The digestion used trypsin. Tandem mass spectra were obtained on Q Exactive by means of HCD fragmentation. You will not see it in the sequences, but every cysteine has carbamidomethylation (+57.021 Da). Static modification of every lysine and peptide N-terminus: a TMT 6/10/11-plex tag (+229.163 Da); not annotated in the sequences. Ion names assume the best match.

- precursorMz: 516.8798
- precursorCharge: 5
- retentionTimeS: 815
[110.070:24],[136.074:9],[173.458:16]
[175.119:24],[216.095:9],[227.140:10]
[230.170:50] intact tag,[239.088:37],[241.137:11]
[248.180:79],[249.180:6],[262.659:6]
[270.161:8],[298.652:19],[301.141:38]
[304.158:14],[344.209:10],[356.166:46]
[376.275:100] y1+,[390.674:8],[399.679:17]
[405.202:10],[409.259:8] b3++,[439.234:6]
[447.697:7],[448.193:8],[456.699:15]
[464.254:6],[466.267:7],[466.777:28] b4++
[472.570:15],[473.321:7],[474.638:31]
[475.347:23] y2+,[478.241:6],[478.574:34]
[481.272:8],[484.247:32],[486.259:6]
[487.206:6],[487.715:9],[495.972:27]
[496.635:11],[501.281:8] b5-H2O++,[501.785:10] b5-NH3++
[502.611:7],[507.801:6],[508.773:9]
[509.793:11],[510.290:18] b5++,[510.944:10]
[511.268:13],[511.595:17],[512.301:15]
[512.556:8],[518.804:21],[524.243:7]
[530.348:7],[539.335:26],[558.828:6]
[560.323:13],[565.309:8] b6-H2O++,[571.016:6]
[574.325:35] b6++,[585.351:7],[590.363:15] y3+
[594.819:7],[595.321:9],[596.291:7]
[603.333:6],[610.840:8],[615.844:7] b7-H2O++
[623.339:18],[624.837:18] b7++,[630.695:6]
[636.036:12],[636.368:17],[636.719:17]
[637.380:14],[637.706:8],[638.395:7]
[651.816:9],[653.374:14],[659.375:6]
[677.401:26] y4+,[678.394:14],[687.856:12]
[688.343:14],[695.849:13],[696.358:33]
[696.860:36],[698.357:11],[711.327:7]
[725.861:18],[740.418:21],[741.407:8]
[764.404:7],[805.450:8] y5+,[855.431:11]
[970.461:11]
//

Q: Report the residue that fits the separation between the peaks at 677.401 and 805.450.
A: Gap: 128.049 | Match: glutamine (Q) | Residue mass: 128.059

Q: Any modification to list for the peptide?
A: No, there is none to report.

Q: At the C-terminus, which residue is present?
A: Lysine, K.

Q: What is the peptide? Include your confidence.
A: TKEDSQTPSSQQQSDVK (prob. 0.99)

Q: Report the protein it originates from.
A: WD-40 repeat-containing protein MSI4 (MSI4, O22607), residues 34 to 50.